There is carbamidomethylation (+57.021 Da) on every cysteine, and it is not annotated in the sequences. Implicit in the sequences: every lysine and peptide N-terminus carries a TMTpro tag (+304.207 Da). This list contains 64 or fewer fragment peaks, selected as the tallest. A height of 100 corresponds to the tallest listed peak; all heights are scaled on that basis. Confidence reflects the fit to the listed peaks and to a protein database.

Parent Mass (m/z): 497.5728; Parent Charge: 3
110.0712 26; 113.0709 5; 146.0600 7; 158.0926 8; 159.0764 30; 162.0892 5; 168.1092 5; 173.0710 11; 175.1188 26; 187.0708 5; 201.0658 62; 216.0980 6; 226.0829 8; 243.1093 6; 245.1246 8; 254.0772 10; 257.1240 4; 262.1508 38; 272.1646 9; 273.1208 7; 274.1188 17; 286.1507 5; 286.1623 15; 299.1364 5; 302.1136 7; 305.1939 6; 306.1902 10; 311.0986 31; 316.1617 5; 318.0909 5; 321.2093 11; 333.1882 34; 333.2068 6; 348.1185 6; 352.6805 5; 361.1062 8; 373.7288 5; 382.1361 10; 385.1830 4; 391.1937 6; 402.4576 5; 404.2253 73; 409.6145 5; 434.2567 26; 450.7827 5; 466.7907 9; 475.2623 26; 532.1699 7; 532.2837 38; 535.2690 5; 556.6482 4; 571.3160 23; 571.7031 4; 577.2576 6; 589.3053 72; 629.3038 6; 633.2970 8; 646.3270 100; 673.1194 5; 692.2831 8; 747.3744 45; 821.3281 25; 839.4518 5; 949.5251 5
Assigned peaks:
| m/z | ion |
|---|---|
| 175.1188 | y1 +R |
| 262.1508 | y2 +S |
| 391.1937 | y3 +E |
| 577.2576 | y5 +EG |
| 692.2831 | y6 +D |
| 821.3281 | y7 +E |
| 434.2567 | b1 +E |
| 571.3160 | b2 +H |
| 286.1623 | b2²⁺ |
| 158.0926 | y1-NH3 |
| 245.1246 | y2-NH3 |
| 216.0980 | y4-NH3²⁺ |
| 110.0712 | immonium H |
Suggested sequence: EHVEDEGESR (0.99)
Formula: C54[13C]7H96N16[15N]2O25 | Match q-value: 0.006

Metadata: The sample analysed here came from Mus musculus. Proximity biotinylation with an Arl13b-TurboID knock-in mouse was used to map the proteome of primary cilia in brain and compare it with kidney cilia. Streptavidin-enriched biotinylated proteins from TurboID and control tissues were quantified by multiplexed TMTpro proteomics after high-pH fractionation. Conditions of this sample: extract: streptavidin-enriched biotinylated proteins; fraction: fraction 1. The proteins were cleaved with trypsin. Fragmentation = HCD.